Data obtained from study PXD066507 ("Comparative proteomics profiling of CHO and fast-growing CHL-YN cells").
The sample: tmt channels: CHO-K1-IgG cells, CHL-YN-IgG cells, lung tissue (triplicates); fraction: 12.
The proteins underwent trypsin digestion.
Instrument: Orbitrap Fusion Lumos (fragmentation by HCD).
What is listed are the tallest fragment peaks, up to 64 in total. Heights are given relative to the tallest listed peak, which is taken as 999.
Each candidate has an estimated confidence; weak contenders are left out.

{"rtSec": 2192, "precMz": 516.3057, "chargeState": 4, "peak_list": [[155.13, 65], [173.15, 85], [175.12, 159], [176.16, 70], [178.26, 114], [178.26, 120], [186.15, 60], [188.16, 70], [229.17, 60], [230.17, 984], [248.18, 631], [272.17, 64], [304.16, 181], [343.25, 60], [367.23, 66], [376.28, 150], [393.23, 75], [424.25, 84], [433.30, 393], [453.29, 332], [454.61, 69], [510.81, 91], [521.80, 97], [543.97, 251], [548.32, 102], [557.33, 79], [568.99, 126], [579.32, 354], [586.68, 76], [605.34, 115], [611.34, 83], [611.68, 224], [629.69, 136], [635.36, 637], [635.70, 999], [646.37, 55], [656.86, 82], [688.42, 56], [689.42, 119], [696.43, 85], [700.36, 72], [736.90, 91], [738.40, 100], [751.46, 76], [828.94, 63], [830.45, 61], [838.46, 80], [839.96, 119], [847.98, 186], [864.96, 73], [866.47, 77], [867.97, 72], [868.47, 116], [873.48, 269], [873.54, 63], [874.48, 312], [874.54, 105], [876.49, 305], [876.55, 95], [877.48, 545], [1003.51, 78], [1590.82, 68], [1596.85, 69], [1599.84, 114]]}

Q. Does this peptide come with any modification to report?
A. Yes, report a TMT 6/10/11-plex tag on the N-terminus, a TMT 6/10/11-plex tag on K2, a TMT 6/10/11-plex tag on K6 and a TMT 6/10/11-plex tag on K9.

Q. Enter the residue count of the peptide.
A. 9 residues.

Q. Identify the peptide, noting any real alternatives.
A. [TMT6plex]-YK[TMT6plex]YEDK[TMT6plex]DGK[TMT6plex]
Conf.: 99%

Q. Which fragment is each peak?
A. 230.17 = tag ion | 376.28 = y1 | 393.23 = b1 | 433.30 = y2 | 453.29 = y4++ | 510.81 = y5++ | 521.80 = b4++ | 543.97 = b7+++ | 548.32 = y3 | 557.33 = y8+++ | 579.32 = b5++ | 656.86 = y7++

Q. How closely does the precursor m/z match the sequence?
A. By calculation the m/z is 516.3052, which means an error of +0.9 ppm.

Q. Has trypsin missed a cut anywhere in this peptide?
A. No cut occurred after K2 and K6, so the count is 2.

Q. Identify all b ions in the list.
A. b1, b4, b5 and b7.